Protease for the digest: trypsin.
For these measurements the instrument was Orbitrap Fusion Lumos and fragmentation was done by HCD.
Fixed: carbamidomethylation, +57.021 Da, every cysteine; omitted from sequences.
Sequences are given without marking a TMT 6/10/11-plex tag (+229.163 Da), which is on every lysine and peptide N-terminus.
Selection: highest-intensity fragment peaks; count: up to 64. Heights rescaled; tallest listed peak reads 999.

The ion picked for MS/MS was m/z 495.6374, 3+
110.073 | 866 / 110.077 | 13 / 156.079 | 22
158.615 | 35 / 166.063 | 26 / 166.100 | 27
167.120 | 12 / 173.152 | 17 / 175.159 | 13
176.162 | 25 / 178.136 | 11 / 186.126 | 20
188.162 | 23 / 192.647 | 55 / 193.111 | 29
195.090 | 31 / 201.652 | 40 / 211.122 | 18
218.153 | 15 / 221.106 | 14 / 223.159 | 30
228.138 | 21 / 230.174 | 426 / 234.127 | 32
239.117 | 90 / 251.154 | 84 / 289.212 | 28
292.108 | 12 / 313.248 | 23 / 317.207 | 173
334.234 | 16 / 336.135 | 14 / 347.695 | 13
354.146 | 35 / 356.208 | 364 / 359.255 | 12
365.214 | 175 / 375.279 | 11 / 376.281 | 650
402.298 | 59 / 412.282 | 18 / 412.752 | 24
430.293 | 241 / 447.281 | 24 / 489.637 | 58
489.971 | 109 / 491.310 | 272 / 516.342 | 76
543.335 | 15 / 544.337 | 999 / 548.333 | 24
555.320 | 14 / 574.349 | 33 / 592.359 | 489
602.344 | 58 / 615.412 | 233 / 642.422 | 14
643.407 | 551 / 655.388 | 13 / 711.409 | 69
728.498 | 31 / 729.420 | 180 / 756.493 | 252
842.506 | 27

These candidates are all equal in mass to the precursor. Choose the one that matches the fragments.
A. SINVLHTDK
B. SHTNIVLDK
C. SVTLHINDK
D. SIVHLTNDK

Option A. Looking at matched b and y ions, we get 13 for A, 4 for B, 4 for C and 5 for D.

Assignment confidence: almost certain, 99%
Peaks accounted for: 376.281 -> y1 | 491.310 -> y2 | 592.359 -> y3 | 729.420 -> y4 | 365.214 -> y4²⁺ | 842.506 -> y5 | 317.207 -> b1 | 430.293 -> b2 | 544.337 -> b3 | 643.407 -> b4 | 756.493 -> b5 | 447.281 -> b6²⁺ | 555.320 -> b8²⁺ | 359.255 -> y1-NH3 | 574.349 -> y3-H2O | 711.409 -> y4-H2O | 356.208 -> y4-H2O²⁺ | 412.752 -> y5-H2O²⁺ | 412.282 -> b2-H2O | 289.212 -> a1 | 402.298 -> a2 | 516.342 -> a3 | 615.412 -> a4 | 728.498 -> a5 | 489.637 -> prec-H2O³⁺ | 211.122 -> int HT-CO | 221.106 -> int HT-H2O | 223.159 -> int LH-CO | 228.138 -> int IN | 239.117 -> int HT | 251.154 -> int LH | 336.135 -> int HTD-H2O | 354.146 -> int HTD | 110.073 -> imm. H | 230.174 -> tag ion